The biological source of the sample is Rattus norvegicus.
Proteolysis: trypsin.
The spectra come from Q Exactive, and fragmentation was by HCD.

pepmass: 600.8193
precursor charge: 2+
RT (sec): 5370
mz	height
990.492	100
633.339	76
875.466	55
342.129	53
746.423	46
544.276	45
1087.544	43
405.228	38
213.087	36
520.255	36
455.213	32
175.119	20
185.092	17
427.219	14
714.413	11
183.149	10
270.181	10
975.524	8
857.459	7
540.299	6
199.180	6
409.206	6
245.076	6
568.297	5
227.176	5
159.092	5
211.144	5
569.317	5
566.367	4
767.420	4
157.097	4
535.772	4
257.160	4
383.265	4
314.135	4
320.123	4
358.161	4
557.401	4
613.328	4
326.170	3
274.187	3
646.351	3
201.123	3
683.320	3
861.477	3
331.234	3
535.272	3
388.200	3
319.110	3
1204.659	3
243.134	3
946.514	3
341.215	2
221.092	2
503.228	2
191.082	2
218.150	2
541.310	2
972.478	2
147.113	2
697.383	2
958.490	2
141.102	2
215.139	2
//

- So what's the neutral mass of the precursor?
  Taking the proton mass 1.00728 off the m/z and then multiplying by 2 gives 1199.624 Da.

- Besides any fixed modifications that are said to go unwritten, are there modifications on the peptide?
  No, none to report.

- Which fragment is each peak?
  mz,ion
175.119,y_1+ +R
274.187,y_2+ +V
405.228,y_3+ +M
520.255,y_4+ +D
633.339,y_5+ +I
746.423,y_6+ +I
875.466,y_7+ +E
990.492,y_8+ +D
1087.544,y_9+ +P
544.276,y_9++
211.144,b_2+ +IP
326.170,b_3+ +D
455.213,b_4+ +E
568.297,b_5+ +I
257.160,y_2-NH3+
388.200,y_3-NH3+
503.228,y_4-NH3+
857.459,y_7-H2O+
972.478,y_8-H2O+
535.272,y_9-H2O++
183.149,a_2+
427.219,a_4+
540.299,a_5+
185.092,int PD-CO
199.180,int II-CO
213.087,int PD
215.139,int EI-CO
227.176,int II
243.134,int EI
245.076,int DE
342.129,int PDE
358.161,int DEI
683.320,int PDEIID
535.772,y_9-H2O++ 13C

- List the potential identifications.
  IPDEIIDMVR
Probability correct: 99%

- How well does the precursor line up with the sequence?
  Computed m/z 600.8183, giving +1.7 ppm error.

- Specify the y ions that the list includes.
  y1, y2, y3, y4, y5, y6, y7, y8 and y9.

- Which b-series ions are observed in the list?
  b2, b3, b4 and b5.

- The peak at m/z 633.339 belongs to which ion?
  m/z 633.339 represents y_5+, namely the last 5 residues (IDMVR), charge 1+.